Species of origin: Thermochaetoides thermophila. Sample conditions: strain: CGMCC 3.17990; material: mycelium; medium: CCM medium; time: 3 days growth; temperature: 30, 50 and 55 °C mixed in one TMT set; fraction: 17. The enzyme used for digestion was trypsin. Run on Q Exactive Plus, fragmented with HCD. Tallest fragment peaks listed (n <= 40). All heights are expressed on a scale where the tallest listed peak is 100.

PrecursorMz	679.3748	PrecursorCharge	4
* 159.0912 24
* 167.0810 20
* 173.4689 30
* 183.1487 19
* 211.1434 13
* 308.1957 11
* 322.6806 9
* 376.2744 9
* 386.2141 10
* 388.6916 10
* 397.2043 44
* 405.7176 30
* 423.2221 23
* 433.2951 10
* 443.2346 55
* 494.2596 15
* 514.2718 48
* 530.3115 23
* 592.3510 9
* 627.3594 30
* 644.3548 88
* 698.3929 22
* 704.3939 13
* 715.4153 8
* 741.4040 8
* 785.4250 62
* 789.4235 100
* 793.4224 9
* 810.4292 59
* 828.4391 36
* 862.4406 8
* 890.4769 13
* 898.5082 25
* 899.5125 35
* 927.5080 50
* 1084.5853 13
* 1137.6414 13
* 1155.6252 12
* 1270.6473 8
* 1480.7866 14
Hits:
#1 (+229.16)-VSNNPSVPLPPLDAWLSALAGPNR - 99%
Monoisotopic mass: 2713.4754 Da; Precursor mass error: -2.0 ppm; Explained intensity: 83%; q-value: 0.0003; Source protein: Fatty acid synthase subunit beta (CTHT_0037750, G0S867); Taxon: Chaetomium thermophilum
Assigned peaks:
159.0912  imm. W
183.1487  int. PL-CO
211.1434  int. PL
308.1957  int. PLP
386.2141  y3
397.2043  int. PLDA
423.2221  int. PPLD
443.2346  y4
494.2596  int. PPLDA
514.2718  y5
530.3115  b3
627.3594  y6
644.3548  b4
698.3929  y7
741.4040  b5
785.4250  y8
789.4235  y15²⁺
810.4292  b6-H2O
828.4391  b6
898.5082  y9
899.5125  a7
927.5080  b7
1084.5853  y10
1137.6414  b9
1155.6252  y11
1270.6473  y12
1480.7866  y14